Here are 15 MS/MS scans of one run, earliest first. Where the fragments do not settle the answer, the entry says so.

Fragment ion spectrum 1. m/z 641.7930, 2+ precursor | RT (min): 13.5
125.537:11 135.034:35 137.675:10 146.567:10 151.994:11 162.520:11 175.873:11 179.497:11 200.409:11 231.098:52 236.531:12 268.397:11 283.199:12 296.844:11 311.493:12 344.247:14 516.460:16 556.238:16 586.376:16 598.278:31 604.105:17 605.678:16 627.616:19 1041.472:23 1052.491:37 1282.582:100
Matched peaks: -
Putative IDs: unidentified

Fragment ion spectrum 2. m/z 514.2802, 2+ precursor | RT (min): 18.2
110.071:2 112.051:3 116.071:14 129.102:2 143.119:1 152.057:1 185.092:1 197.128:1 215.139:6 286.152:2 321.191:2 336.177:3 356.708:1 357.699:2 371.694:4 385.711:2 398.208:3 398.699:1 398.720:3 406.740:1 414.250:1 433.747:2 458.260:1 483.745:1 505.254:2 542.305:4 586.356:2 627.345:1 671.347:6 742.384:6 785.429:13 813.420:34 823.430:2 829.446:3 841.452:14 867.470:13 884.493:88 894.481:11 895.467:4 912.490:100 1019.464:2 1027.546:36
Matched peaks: 116.071 = y1 +P, 215.139 = y2 +V, 286.152 = b2 +RE, 414.250 = b3 +K, 542.305 = b4 +Q, 671.347 = b5 +E, 336.177 = b5^2+, 742.384 = b6 +A, 371.694 = b6^2+, 813.420 = b7 +A, 912.490 = b8 +V, 197.128 = y2-H2O, 398.208 = b7-H2O^2+, 398.699 = b7-NH3^2+, 894.481 = b8-H2O, 895.467 = b8-NH3, 785.429 = a7, 884.493 = a8
Putative IDs: {"REKQEAAVP": "very high, 99%"}
Calculated mass: 1026.5458 Da; Matched intensity: 75%; Backbone bonds with an ion: 7 of 8; Protein: Ras GTPase-activating protein 3 (RASA3, Q14644); Position in protein: 329-337; Protein's organism: Homo sapiens

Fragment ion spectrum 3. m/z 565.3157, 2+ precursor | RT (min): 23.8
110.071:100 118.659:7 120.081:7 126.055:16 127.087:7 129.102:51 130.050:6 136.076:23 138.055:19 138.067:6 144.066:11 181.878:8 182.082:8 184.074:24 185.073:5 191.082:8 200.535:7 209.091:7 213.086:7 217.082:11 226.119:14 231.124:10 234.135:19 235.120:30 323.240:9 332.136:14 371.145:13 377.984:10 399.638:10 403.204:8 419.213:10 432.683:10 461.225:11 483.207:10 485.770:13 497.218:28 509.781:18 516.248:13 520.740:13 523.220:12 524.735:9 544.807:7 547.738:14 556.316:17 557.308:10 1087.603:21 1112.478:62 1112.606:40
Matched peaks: -
Putative IDs: none found

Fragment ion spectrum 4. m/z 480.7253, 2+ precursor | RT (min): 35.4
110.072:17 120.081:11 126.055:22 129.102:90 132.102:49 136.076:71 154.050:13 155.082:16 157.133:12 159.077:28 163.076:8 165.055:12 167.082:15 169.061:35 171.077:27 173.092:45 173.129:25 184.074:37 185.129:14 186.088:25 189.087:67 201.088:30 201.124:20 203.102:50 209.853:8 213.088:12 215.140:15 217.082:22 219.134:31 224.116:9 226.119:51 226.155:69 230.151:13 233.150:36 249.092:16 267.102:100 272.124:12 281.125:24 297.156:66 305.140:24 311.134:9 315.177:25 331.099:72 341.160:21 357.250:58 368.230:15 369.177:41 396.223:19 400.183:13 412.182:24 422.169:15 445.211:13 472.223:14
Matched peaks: -
Putative IDs: unassigned

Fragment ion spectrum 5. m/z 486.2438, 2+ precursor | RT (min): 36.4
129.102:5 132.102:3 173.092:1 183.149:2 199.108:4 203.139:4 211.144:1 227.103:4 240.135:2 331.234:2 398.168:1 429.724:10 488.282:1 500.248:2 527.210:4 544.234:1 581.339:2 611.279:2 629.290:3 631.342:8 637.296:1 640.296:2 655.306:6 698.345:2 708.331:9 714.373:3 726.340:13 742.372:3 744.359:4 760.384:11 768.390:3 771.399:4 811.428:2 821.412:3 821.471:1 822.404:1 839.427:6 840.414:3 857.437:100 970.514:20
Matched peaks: 631.342 = y6, 760.384 = y7 +E, 857.437 = y8 +P, 398.168 = b4, 726.340 = b7 +IQS, 742.372 = y7-H2O, 839.427 = y8-H2O, 840.414 = y8-NH3, 708.331 = b7-H2O, 698.345 = a7, 199.108 = internal-PE-CO, 227.103 = internal-PE
Putative IDs: {"NPEGIQSQV": "high, 95%"}
Calculated mass: 970.4720 Da; Matched intensity: 63%; Backbone bonds with an ion: 5 of 8; Protein: Enamelin (ENAM, Q9NRM1); Position in protein: 1029-1037; Protein's organism: Homo sapiens

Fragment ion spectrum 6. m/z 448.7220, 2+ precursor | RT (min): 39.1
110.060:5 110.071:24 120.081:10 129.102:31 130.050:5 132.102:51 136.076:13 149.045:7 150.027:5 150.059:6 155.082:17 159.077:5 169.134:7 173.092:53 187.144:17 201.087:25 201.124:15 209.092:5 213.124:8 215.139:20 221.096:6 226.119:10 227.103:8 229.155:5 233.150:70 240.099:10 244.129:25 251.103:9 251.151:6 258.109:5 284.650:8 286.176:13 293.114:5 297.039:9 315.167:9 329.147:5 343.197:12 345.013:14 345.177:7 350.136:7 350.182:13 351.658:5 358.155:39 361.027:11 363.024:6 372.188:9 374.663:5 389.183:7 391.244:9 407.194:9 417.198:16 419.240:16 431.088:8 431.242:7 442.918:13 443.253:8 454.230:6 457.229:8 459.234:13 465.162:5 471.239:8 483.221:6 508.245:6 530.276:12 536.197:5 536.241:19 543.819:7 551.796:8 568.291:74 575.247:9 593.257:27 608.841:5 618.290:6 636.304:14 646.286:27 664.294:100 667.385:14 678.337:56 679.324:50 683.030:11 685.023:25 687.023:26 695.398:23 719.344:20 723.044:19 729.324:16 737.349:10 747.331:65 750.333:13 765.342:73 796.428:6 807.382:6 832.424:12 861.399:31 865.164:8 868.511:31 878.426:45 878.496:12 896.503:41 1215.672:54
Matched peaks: 132.102 = y1 +L, 233.150 = y2 +T, 244.129 = b2 +KD, 407.194 = b3 +Y, 593.257 = b5 +EG, 664.294 = b6 +A, 765.342 = b7 +T, 215.139 = y2-H2O, 286.176 = y3-H2O, 343.197 = y4-H2O, 750.333 = y7-H2O, 226.119 = b2-H2O, 227.103 = b2-NH3, 389.183 = b3-H2O, 575.247 = b5-H2O, 646.286 = b6-H2O, 747.331 = b7-H2O, 374.663 = b7-NH3^2+, 636.304 = a6, 737.349 = a7, 240.099 = internal-EGA-H2O, 258.109 = internal-EGA, 350.136 = internal-YEG, 465.162 = internal-DYEG, 136.076 = imm Y
Putative IDs: {"KDYEGATL": "high, 95%"}
Calculated mass: 895.4287 Da; Matched intensity: 34%; Backbone bonds with an ion: 5 of 7

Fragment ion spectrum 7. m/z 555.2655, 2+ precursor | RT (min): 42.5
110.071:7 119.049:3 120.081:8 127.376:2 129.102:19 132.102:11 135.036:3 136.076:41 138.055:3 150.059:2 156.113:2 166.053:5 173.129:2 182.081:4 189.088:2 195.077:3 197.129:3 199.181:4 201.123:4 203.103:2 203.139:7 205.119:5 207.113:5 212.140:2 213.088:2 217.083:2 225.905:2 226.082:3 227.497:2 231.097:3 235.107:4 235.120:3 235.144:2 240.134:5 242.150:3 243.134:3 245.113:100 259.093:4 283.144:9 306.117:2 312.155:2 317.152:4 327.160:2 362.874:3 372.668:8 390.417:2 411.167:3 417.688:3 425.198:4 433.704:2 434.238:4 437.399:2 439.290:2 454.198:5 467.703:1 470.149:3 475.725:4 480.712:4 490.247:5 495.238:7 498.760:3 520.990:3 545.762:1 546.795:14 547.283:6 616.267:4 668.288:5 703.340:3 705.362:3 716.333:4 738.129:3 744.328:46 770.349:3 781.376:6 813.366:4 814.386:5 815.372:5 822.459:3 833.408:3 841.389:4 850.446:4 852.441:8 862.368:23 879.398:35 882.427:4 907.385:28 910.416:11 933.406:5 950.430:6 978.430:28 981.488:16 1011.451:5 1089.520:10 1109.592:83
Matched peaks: 132.102 = y1 +L, 203.139 = y2 +A, 217.083 = b2 +SE, 616.267 = b5 +REN, 744.328 = b6 +Q, 372.668 = b6^2+, 907.385 = b7 +Y, 454.198 = b7^2+, 978.430 = b8 +A, 480.712 = b8-H2O^2+, 189.088 = a2, 716.333 = a6, 879.398 = a7, 950.430 = a8, 136.076 = imm Y
Putative IDs: {"SERENQYAL": "moderate, 70%"}

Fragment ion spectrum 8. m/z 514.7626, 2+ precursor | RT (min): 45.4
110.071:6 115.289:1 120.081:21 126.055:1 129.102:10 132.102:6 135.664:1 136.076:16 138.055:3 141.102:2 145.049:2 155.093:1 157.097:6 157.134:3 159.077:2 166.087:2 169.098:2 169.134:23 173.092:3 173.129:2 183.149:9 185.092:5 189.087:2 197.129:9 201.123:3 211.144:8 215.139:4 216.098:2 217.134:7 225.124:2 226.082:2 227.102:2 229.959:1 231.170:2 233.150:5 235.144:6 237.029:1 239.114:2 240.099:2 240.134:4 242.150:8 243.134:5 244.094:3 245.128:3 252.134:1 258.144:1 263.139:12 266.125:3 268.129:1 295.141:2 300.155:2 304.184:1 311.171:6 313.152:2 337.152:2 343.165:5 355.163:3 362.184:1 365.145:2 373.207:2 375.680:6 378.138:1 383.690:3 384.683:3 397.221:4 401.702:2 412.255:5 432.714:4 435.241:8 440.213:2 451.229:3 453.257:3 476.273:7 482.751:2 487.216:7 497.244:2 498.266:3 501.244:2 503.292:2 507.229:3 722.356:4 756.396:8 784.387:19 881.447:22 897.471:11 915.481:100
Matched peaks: -
Putative IDs: no confident match

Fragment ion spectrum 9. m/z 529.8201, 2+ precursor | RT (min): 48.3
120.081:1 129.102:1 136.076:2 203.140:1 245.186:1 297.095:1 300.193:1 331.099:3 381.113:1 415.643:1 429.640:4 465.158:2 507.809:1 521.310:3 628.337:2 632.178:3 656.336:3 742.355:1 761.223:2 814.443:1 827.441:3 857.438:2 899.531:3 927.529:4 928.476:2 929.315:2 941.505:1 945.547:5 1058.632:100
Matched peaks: -
Putative IDs: unidentified

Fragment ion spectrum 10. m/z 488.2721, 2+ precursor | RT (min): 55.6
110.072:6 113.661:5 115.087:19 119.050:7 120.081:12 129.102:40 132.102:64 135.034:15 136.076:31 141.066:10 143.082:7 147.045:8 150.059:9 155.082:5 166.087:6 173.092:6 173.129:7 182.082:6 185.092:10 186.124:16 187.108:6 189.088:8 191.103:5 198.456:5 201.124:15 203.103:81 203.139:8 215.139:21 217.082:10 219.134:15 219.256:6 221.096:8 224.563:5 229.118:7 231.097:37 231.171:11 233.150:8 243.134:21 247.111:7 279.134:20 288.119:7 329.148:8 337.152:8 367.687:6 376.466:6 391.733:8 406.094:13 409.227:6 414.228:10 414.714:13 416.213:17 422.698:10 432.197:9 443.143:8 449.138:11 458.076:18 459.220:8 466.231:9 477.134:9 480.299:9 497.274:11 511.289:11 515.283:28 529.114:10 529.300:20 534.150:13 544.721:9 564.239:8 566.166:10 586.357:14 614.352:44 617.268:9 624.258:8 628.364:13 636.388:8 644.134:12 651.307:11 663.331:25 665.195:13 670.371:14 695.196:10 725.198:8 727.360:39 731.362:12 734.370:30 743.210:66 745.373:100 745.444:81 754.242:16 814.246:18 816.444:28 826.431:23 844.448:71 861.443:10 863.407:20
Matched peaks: 132.102 = y1 +L, 231.171 = y2 +V, 745.444 = y7, 231.097 = b2 +TE, 288.119 = b3 +G, 416.213 = b4 +K, 529.300 = b5 +I, 745.373 = b7 +SE, 844.448 = b8 +V, 511.289 = b5-H2O, 727.360 = b7-H2O, 826.431 = b8-H2O, 203.103 = a2, 816.444 = a8
Putative IDs: {"TEGKISEVL": "high, 95%"}
Calculated mass: 974.5284 Da; Matched intensity: 37%; Backbone bonds with an ion: 6 of 8; Protein: Serpin B8 (SERPINB8, P50452); Position in protein: 140-148; Protein's organism: Homo sapiens

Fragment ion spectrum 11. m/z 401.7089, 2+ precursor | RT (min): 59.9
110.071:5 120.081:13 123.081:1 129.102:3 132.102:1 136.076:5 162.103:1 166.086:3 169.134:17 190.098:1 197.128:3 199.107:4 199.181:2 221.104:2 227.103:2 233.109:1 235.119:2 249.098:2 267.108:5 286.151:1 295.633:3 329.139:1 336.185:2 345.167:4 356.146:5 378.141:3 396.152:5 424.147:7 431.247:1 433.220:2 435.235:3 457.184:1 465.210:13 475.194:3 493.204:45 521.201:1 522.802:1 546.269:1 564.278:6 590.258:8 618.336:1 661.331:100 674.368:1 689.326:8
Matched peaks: -
Putative IDs: not identified

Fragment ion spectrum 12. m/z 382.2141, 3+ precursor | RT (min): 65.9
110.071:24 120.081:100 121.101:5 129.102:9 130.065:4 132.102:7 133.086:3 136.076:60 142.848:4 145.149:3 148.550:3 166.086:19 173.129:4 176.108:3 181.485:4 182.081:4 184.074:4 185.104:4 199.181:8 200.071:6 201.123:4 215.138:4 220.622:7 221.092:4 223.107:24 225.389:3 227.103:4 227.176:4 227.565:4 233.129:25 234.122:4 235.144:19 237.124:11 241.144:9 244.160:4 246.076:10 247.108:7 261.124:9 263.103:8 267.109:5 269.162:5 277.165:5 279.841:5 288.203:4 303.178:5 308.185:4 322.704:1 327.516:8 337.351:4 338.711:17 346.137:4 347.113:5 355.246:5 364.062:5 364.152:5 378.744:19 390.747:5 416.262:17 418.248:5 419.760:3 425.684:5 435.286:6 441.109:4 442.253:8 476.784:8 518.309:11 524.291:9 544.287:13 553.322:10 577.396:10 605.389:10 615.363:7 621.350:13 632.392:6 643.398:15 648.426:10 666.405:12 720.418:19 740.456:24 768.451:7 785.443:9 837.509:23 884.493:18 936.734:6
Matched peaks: 166.086 = y1 +F, 785.443 = y6, 524.291 = y8^2+ +YV, 261.124 = b2 +PY, 615.363 = b5 +VVR, 308.185 = b5^2+, 263.103 = y2-NH3, 233.129 = a2, 355.246 = internal-VVR, 518.309 = internal-YVVR, 110.071 = imm H, 120.081 = imm F, 136.076 = imm Y
Putative IDs: {"PYVVRLHNF": "moderate, 75%"}

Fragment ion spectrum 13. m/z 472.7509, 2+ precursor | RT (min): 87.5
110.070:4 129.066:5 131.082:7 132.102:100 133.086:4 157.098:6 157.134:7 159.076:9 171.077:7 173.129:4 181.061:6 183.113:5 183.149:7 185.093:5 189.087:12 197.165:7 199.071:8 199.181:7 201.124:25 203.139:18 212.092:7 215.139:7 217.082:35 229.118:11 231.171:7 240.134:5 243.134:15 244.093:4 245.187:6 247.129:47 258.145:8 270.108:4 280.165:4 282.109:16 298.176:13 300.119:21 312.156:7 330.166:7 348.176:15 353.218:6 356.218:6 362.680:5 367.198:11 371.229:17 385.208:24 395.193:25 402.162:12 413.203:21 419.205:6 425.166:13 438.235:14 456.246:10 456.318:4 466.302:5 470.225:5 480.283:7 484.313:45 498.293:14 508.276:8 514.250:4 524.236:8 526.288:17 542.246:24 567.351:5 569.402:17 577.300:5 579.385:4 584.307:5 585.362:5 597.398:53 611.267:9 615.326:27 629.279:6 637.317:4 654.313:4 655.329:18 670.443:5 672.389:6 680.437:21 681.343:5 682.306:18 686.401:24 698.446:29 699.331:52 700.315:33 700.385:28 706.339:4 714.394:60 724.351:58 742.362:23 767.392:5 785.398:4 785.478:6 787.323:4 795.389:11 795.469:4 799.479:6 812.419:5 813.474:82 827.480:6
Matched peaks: 132.102 = y1 +L, 203.139 = y2 +A, 413.203 = b4, 526.288 = b5 +I, 655.329 = b6 +E, 742.362 = b7 +S, 395.193 = b4-H2O, 508.276 = b5-H2O, 637.317 = b6-H2O, 724.351 = b7-H2O, 795.389 = b8-H2O, 183.149 = a2, 298.176 = a3, 385.208 = a4, 498.293 = a5, 282.109 = internal-PDS-H2O, 300.119 = internal-PDS, 312.156 = internal-SIE-H2O, 330.166 = internal-SIE, 542.246 = internal-PDSIE, 629.279 = internal-PDSIES
Putative IDs: {"LPDSIESAL": "low, 55%", "PVSELESAL": "very low, 20%", "PVSELESAI": "very low, 20%"}

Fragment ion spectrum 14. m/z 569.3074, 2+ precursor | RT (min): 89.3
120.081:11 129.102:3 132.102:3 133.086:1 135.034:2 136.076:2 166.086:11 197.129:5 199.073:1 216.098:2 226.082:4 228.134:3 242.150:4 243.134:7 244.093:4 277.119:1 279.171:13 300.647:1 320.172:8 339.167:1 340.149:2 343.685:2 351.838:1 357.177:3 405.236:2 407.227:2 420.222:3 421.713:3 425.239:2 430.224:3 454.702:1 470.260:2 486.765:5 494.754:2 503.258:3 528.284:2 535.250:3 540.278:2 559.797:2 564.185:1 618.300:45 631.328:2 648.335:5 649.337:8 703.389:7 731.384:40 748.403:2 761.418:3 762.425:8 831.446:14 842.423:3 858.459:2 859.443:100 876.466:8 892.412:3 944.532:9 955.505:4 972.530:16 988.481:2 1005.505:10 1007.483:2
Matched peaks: -
Putative IDs: not identified

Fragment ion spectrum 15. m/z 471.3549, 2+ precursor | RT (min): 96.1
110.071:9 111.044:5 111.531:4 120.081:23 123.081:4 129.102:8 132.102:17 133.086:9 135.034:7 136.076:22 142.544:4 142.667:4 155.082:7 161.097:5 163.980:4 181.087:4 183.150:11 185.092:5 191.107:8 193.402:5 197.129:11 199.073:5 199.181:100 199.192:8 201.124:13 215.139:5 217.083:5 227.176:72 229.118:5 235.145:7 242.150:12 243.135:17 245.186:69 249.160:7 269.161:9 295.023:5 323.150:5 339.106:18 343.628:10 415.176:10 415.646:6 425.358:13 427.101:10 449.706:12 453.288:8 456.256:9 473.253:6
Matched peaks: -
Putative IDs: none found

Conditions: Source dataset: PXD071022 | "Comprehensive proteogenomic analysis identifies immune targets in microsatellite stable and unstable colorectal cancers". The sample analysed here came from Homo sapiens. Recorded for this sample: material: primary tumor tissue (large intestine); clinical group: colorectal adenocarcinoma; extract: HLA class I peptides (W6/32 immunoprecipitation). Proteolytic digestion was not part of the sample preparation. Mass spectrometer: Orbitrap Ascend.